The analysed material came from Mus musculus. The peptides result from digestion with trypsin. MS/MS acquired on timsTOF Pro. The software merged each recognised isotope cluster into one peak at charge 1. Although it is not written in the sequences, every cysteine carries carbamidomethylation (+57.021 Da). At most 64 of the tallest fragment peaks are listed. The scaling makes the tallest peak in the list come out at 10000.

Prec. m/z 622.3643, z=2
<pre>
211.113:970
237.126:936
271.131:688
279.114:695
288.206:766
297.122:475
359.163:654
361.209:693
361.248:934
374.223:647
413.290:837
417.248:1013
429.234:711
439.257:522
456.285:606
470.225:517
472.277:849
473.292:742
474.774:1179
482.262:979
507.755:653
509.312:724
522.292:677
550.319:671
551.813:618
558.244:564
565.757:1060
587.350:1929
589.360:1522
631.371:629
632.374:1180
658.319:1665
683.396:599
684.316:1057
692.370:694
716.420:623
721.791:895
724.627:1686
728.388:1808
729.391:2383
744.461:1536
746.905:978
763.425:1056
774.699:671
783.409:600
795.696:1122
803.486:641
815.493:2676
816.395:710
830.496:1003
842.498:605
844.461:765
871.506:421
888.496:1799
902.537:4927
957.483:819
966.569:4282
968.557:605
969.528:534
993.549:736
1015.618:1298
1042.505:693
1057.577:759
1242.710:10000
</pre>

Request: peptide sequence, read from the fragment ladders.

In neutral form, the 2+ precursor at m/z 622.3643 has a mass of 1242.714 Da.

Reading from the C-terminal end, the y series starts at water plus a proton (19.018):
y2 288.206: +269.188 = a gap (could be L/I + R, in either order)
y3 417.248: +129.042 = E
y? 631.371: +214.123 = a gap (could be L/I + T, in either order)
y? 744.461: +113.090 = L/I
y? 815.493: +71.032 = A
y? 902.537: +87.044 = S
y? 1015.618: +113.081 = L/I
The last y ion falls 228.10 short of MH+, which corresponds to a gap (could be D + L/I, or E + V, or M + P, or N + N, in either order)

These singly charged ions give only part of the sequence: (228.10 Da)LSAL(214.123 Da)E(269.188 Da). Any L could be I.

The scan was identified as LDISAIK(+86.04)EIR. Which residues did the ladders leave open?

228.10 = LD (calculated 228.111)
214.123 = K(+86.04) (calculated 214.132)
269.188 = IR (calculated 269.185)
Total: 1242.718 Da calculated, 1242.714 Da from the precursor.

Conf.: 0.90
Peaks accounted for:
* 288.206 = y2
* 417.248 = y3
* 429.234 = b4
* 482.262 = b5-H2O
* 631.371 = y4
* 744.461 = y5
* 815.493 = y6
* 902.537 = y7
* 1015.618 = y8